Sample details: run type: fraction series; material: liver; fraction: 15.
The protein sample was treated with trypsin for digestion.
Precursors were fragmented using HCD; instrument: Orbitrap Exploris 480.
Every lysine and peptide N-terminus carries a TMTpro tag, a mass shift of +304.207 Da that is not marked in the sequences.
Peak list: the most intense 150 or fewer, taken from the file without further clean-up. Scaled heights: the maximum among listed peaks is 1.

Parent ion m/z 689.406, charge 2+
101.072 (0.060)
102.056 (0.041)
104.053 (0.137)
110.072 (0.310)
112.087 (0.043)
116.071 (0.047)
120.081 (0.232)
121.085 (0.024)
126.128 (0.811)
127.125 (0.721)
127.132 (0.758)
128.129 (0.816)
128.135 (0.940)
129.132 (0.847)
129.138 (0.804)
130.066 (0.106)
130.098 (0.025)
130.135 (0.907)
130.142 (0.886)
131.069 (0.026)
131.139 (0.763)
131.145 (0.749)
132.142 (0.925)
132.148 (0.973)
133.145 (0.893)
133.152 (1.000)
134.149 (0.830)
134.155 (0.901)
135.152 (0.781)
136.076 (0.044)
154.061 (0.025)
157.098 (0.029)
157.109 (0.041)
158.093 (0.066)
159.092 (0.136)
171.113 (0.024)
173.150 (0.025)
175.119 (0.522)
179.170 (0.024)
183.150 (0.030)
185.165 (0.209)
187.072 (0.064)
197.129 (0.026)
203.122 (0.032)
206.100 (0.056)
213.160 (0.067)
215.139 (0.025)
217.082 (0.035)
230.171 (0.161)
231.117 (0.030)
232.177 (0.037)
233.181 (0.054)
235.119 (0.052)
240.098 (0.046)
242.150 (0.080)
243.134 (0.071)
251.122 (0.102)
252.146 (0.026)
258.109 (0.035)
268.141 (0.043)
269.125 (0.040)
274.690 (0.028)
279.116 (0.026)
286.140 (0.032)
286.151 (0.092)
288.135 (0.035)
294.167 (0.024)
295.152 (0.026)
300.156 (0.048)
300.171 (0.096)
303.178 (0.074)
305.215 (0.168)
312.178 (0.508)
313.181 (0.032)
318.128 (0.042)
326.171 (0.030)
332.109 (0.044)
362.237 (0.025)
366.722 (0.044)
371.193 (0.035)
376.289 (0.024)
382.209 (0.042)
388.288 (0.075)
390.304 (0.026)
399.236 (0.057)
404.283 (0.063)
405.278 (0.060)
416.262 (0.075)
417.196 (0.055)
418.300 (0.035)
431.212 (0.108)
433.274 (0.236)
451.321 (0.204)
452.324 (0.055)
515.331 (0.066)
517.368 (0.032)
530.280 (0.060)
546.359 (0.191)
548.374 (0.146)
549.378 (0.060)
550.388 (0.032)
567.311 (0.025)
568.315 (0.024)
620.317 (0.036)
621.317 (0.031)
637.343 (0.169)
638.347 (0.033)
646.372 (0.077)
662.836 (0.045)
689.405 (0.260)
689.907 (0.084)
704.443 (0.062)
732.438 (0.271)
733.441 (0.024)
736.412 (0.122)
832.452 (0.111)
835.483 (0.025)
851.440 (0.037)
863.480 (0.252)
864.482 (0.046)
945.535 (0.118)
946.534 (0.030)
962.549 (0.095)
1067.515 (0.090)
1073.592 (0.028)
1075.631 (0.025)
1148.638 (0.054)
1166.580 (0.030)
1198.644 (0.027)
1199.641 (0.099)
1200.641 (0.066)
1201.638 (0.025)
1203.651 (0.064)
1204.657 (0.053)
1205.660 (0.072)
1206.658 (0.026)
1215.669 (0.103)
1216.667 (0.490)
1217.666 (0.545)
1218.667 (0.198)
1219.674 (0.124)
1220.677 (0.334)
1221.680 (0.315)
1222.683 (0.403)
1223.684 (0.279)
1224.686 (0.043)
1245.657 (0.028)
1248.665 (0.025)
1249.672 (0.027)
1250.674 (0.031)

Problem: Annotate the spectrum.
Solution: 101.072 imm(Q); 104.053 imm(M); 112.087 imm(R-NH3); 126.128 reporter ion; 127.125 reporter ion; 127.132 reporter ion; 128.129 reporter ion; 128.135 reporter ion; 129.132 reporter ion; 129.138 reporter ion; 130.135 reporter ion; 130.142 reporter ion; 131.139 reporter ion; 131.145 reporter ion; 132.142 reporter ion; 132.148 reporter ion; 133.145 reporter ion; 133.152 reporter ion; 134.149 reporter ion; 134.155 reporter ion; 135.152 reporter ion; 157.109 y1-H2O; 158.093 y1-NH3; 159.092 imm(W); 175.119 y1; 286.151 y2-NH3; 303.178 y2; 305.215 cleaved tag; 399.236 y3-NH3; 405.278 a1; 416.262 y3; 417.196 internal WMV; 431.212 internal LWM; 433.274 b1; 515.331 y4; 530.280 internal LWMV; 546.359 b2; 646.372 y5; 689.405 p++; 689.907 p++ iso1; 704.443 a3; 732.438 b3; 733.441 b3 iso1; 832.452 y6; 835.483 a4; 863.480 b4; 864.482 b4 iso1; 945.535 y7; 946.534 y7 iso1; 962.549 b5; 1075.631 b6

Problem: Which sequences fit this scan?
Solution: QLWMVLQR [firm, 99%]

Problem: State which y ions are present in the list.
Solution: y1, y2, y3, y4, y5, y6 and y7.

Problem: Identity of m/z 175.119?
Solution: The ion y1 gives the peak at m/z 175.119; it corresponds to the last residue (R), charge 1+.

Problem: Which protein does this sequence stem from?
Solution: Exocyst complex component 3 (Exoc3, Q6KAR6), residues 200 to 207.

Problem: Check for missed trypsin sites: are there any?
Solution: No, none.